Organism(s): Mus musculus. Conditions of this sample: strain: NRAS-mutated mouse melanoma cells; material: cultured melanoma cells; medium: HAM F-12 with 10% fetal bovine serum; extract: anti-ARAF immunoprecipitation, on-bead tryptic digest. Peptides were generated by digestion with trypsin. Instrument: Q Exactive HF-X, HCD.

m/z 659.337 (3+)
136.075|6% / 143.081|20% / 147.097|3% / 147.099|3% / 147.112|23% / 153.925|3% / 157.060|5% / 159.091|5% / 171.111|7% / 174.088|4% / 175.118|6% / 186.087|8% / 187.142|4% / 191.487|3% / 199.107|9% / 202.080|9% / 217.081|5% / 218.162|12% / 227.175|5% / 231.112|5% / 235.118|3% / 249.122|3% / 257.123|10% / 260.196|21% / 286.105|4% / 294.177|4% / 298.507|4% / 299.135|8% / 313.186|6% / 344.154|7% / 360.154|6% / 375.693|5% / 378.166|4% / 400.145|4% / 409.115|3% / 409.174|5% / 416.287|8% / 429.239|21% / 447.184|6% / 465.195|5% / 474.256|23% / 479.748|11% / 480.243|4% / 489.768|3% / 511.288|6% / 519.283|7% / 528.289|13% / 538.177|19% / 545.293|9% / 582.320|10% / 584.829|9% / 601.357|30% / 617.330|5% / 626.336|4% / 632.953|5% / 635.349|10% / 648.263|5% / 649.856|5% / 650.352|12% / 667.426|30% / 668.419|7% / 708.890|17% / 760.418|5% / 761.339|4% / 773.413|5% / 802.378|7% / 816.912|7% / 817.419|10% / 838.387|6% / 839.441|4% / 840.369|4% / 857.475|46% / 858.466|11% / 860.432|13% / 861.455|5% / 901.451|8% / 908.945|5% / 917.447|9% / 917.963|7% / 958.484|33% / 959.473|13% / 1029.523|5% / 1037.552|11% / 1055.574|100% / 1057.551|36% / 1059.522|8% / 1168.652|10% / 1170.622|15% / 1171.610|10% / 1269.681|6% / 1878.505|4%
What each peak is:
143.081	b2
147.112	y1
171.111	int PT-CO
174.088	int NS-CO
186.087	int AN
199.107	int PT
202.080	int NS
217.081	int SE
231.112	int FT-H2O
249.122	int FT
257.123	b3
313.186	int PSK
344.154	b4
360.154	int EFT-H2O
378.166	int EFT
429.239	y8^2+
465.195	int SEFT
474.256	y4
511.288	int PTPSK
519.283	y10-H2O^2+
528.289	y10^2+
545.293	y5
582.320	int PTPSKA
584.829	y11^2+
635.349	y12^2+
708.890	y13^2+
760.418	y7
773.413	y14^2+
816.912	y15^2+
817.419	y15^2+ M+1
857.475	y8
860.432	y16^2+
908.945	y17-NH3^2+
917.447	y17^2+
1037.552	y10-H2O
1055.574	y10
1168.652	y11
1269.681	y12
Candidate sequences:
#1 AANSSEFTLPTPSKAPTEK	99%
Modifications: none
Molecular formula: C86H138N22O31
Intensity explained: 52%
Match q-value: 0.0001
From protein: Ubinuclein-1 (Ubn1, Q4G0F8)
Residues: 687-705
Species: Mus musculus
Residues the ladder does not order: P10-T11, S13-K14, P16-E18